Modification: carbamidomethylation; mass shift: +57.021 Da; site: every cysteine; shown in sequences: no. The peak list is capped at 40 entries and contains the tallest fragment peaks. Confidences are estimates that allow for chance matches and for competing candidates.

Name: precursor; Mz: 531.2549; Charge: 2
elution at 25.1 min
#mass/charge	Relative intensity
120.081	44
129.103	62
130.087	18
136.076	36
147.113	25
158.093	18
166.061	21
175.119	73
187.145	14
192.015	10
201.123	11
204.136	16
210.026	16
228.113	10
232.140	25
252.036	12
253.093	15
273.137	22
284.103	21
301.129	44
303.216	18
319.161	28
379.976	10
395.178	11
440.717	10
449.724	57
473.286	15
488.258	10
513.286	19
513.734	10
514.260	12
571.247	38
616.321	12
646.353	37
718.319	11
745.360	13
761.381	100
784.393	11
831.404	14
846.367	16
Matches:
#1 YHDTLQER (confidence 0.99)
PTMs: none | Chemical formula: C45H68N14O16 | Cleavages seen: 4 of 7 | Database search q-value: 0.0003 | Precursor neutral mass: 1060.495 Da
Ion assignments: 761.38 y6+, 175.12 y1+, 449.72 y7++, 301.13 b2+, 646.35 y5+, 136.08 immonium Y, 273.14 a2+, 158.09 y1-NH3+, 253.09 internal HD, 440.72 y7-H2O++

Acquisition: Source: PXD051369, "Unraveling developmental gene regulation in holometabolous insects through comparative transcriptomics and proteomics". The sample analysed here came from Bombyx mori. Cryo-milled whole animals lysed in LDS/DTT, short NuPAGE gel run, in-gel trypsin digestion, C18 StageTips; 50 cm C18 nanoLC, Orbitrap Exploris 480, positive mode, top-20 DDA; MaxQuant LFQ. Sample conditions: material: whole animal; time: pupa, day 3 post-pupation; stage: pupa. Digested with trypsin. MS2 spectra: HCD, acquired on Orbitrap Exploris 480.